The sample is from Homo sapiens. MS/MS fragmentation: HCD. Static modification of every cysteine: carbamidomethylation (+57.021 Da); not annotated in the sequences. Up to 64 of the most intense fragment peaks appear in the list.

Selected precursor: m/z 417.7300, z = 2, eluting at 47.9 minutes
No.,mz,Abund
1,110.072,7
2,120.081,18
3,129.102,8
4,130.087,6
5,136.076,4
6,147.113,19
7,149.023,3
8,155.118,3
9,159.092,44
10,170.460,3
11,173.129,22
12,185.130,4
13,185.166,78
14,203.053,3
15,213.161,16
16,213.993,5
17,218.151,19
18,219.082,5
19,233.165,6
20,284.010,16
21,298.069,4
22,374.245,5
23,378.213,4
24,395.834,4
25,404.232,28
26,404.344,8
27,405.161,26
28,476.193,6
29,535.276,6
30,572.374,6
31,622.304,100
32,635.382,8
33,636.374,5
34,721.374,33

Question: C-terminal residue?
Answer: Residue: lysine (K).

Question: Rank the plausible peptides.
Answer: IVSMWAK, 90%

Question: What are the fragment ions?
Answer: [(129.102, "y1-H2O"), (130.087, "y1-NH3"), (147.113, "y1"), (159.092, "imm W"), (185.166, "a2"), (213.161, "b2"), (218.151, "y2"), (219.082, "internal SM"), (404.232, "y3"), (405.161, "internal SMW"), (535.276, "y4"), (622.304, "y5"), (721.374, "y6")]